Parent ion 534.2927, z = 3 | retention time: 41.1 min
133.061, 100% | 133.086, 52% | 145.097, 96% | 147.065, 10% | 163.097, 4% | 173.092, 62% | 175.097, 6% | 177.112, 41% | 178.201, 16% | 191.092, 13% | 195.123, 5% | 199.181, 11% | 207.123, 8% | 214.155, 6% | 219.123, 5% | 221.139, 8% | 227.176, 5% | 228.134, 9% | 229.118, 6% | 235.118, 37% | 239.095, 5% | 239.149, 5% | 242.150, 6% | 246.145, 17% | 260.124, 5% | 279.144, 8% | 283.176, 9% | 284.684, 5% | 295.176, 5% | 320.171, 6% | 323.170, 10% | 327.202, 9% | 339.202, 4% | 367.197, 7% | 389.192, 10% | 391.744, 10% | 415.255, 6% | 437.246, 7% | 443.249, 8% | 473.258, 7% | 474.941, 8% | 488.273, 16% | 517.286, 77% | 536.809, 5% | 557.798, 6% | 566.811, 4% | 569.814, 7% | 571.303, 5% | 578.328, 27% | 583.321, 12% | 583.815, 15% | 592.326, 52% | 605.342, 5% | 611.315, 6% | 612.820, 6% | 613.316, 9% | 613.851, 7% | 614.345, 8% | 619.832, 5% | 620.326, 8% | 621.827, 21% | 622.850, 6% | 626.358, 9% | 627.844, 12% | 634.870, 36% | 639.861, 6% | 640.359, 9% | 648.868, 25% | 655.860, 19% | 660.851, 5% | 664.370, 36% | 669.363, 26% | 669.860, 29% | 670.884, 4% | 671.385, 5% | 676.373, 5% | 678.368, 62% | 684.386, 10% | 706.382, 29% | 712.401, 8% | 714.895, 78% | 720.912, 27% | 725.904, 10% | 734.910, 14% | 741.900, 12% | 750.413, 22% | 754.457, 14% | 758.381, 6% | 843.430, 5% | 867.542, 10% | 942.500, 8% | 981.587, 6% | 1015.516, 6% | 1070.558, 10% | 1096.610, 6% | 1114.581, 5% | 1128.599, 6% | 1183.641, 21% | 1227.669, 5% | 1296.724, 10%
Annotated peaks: 133.061 = y1 +N, 246.145 = y2 +I, 714.895 = y12^2, 750.413 = y13^2 +A, 173.092 = b2 +TA, 260.124 = b3 +S, 758.381 = b7, 1015.516 = b9 +KE, 1114.581 = b10 +V, 557.798 = b10^2, 621.827 = b11^2 +Q, 678.368 = b12^2 +L, 734.910 = b13^2 +I, 228.134 = y2-H2O, 229.118 = y2-NH3, 981.587 = y8-H2O, 706.382 = y12-NH3^2, 741.900 = y13-NH3^2, 612.820 = b11-H2O^2, 613.316 = b11-NH3^2, 669.363 = b12-H2O^2, 669.860 = b12-NH3^2, 725.904 = b13-H2O^2, 145.097 = a2, 199.181 = internal LI-CO, 214.155 = internal QL-CO, 227.176 = internal LI, 242.150 = internal QL
Top hit: TASDNLRKEVQLIN
How sure: 0.99
PTMs: none
Precursor mass error: -1.1 ppm
Bonds covered: 9 of 13
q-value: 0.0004
Protein: Uncharacterized protein (LOC112291799, A0A2K1JIX3)
Taxon: Physcomitrium patens

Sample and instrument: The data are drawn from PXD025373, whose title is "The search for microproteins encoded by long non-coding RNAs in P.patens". Organism of origin: Physcomitrium patens. No digest: the peptides were measured without adding a protease. Spectra were acquired by HCD fragmentation; the instrument was Q Exactive HF.